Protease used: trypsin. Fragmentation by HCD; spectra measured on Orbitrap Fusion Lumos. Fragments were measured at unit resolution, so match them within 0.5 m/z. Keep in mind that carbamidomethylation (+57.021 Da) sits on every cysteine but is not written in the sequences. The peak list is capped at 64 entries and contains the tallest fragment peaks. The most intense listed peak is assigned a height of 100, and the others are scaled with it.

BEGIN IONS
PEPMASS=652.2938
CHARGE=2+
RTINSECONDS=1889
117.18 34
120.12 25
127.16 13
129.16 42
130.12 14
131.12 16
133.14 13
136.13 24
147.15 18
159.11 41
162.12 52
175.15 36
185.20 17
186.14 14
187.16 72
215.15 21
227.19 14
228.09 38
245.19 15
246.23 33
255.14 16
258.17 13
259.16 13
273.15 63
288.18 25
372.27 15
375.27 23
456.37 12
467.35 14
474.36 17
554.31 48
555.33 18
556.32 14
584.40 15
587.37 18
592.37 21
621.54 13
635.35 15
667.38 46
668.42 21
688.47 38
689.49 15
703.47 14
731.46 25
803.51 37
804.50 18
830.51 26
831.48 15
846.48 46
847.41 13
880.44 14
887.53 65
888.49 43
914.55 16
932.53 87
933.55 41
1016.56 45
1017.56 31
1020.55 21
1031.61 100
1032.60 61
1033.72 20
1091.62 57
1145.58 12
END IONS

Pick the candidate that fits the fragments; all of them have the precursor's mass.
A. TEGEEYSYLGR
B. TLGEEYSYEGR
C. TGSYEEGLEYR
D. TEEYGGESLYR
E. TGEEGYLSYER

Candidate E, TGEEGYLSYER. How many b and y ions does each candidate match? 4 for A, 3 for B, 6 for C, 2 for D and 11 for E.

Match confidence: 0.99
Peak labels:
y7 887.53
y4 554.31
y5 667.38
y8 1016.56
y7 M+1 888.49
b2 159.11
y1 175.15
y8 M+1 1017.56
y6 830.51
b3 288.18
imm Y 136.13
y5 M+1 668.42
y4 M+1 555.33
b5 474.36
a2 131.12
y6 M+1 831.48
y3 467.35
y9 1145.58